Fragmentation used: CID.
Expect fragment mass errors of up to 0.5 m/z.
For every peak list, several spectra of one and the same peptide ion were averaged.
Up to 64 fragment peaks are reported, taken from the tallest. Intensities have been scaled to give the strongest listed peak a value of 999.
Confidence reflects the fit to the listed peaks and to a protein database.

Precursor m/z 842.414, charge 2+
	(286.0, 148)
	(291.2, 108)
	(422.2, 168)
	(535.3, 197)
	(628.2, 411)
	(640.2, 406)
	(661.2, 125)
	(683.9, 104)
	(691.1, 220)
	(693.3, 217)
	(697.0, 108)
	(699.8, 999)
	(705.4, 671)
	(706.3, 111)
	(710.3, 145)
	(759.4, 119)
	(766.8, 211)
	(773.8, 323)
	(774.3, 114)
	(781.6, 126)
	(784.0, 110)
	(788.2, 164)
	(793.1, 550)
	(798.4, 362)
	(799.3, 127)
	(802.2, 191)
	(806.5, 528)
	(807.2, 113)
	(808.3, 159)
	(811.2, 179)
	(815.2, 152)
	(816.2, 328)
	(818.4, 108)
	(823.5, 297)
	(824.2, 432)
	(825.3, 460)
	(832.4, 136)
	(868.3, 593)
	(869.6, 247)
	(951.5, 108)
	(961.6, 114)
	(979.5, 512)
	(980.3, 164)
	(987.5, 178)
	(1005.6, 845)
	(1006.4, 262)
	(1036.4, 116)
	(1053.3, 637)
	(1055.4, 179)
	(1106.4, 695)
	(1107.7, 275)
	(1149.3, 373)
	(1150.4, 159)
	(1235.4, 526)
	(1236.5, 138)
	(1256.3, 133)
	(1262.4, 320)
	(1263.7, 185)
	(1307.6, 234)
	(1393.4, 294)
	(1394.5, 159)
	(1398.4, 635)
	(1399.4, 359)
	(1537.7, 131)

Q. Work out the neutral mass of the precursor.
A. The calculation (m/z − 1.00728) × 2 returns 1682.813 Da.

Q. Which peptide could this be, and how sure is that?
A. VWYETHYGILMGSK
Probability correct: 99%
Alternatives: none

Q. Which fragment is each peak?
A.
291.2 → y3
422.2 → y4
535.3 → y5
705.4 → y7
868.3 → y8
1005.6 → y9
1106.4 → y10
1235.4 → y11
1398.4 → y12
699.8 → y12^2+
793.1 → y13^2+
286.0 → b2
816.2 → b6
979.5 → b7
1036.4 → b8
1149.3 → b9
1262.4 → b10
1393.4 → b11
1537.7 → b13
661.2 → b5-H2O
788.2 → a6
706.3 → y7 iso1
1006.4 → y9 iso1
1150.4 → b9 iso1
1236.5 → y11 iso1
1394.5 → b11 iso1
1399.4 → y12 iso1